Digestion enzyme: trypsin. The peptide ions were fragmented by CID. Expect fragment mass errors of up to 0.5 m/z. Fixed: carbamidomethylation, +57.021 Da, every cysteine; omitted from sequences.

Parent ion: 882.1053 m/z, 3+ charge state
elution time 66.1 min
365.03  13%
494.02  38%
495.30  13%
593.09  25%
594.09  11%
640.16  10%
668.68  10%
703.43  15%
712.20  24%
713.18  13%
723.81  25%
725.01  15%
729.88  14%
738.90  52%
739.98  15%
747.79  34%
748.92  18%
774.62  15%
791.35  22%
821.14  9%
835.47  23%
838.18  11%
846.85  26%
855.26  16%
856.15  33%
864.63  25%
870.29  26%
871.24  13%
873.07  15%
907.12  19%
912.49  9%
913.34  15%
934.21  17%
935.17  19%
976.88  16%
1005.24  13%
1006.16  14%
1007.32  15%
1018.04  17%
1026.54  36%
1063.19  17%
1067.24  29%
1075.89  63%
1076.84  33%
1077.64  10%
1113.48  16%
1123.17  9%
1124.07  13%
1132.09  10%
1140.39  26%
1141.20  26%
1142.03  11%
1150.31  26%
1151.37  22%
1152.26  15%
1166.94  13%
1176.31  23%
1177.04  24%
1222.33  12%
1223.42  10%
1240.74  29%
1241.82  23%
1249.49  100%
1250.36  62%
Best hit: LHGGTPANFLDVGGSASENQVVEAFK (confidence 99%)
Modifications: none
Monoisotopic mass: 2643.2929 Da
Mass error: +0.4 ppm
Matched intensity: 45%
Bonds covered: 11 of 25
Measured neutral mass: 2643.294 Da
Peaks accounted for:
- y3 or b4, 365.03
- y4, 494.02
- y5, 593.09
- y5 M+1, 594.09
- b13++, 640.16
- b14++, 668.68
- b15++ or y14++, 712.20
- b16-H2O++, 738.90
- b16++, 747.79
- b17++, 791.35
- b18++, 856.15
- y8, 934.21
- b20++, 976.88
- y19++, 1006.16
- b21++, 1026.54
- y9, 1063.19
- b22++, 1075.89
- y22++ or b23++, 1140.39
- y10, 1150.31
- y10 M+1, 1151.37
- b12, 1222.33
- b12 M+1, 1223.42
- b25++, 1249.49